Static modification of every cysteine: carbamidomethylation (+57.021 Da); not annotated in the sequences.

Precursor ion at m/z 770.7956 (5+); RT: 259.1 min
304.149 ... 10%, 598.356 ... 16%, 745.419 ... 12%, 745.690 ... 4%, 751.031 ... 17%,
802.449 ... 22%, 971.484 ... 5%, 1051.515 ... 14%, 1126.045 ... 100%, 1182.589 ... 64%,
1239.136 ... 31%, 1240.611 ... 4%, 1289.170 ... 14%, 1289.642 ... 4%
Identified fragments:
304.149 y_3
598.356 b_6
745.419 b_7
802.449 b_8
1126.045 b_22++
751.031 b_22+++
1182.589 b_23++
1239.136 b_24++
Top candidate: VGDKVVFGPYSGSNTVKVDGEDLLVMAENEILAVVEG (confidence 0.60); alternatively none of these (confidence 0.40)

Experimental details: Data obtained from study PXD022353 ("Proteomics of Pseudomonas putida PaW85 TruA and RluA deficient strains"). The sample analysed here came from Pseudomonas putida KT2440. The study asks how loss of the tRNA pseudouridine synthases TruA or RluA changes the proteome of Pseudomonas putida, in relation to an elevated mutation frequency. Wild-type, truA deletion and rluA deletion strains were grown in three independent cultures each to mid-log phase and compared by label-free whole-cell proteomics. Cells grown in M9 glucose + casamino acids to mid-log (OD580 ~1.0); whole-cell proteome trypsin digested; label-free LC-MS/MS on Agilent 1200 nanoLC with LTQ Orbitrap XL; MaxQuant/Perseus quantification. Recorded for this sample: strain: PaW85 (KT2440 isogenic); material: whole cells; genotype: wild type; medium: M9 glucose + casamino acids; time: mid-log phase. The sample was digested using trypsin. These spectra were measured on LTQ Orbitrap XL.